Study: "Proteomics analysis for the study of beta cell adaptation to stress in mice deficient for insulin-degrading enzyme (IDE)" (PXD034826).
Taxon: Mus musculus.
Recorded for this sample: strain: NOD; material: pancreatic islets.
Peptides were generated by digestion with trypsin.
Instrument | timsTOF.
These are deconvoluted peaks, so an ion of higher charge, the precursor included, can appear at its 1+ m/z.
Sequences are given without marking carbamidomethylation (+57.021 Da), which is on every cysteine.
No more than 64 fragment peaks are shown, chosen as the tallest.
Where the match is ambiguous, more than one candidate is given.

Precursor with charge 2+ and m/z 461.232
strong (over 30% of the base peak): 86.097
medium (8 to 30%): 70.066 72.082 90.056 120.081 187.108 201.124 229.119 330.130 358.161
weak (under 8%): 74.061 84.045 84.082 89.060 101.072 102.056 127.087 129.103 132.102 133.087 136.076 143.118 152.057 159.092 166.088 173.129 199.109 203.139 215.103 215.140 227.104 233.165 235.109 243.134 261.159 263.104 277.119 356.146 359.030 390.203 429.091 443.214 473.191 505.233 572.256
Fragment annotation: y1 +A (90.056); y2 +L (203.139); b2 +DV (215.103); b3 +D (330.130); b4 +L (443.214); b5 +E (572.256); a2 (187.108); int DL-CO (201.124); int LE-CO (215.140); int DL (229.119); int FL-CO (233.165); int LE (243.134); int FL (261.159); int EF (277.119); int DLE (358.161); int LEF (390.203); int DLEF (505.233); imm. V (72.082); imm. E-H2O (84.045); imm. L/I (86.097); imm. E (102.056); imm. F (120.081)
Match: DVDLEFLA [firm]
Mods: none | Formula: C42H64N8O15 | Explained intensity: 80% | Bonds covered: 6 of 7 | Protein match: Transitional endoplasmic reticulum ATPase (Vcp, Q01853) | Location: 669-676 | Species: Mus musculus | Cleavage: one end was not made by the enzyme | Order not shown by the fragments: D1-V2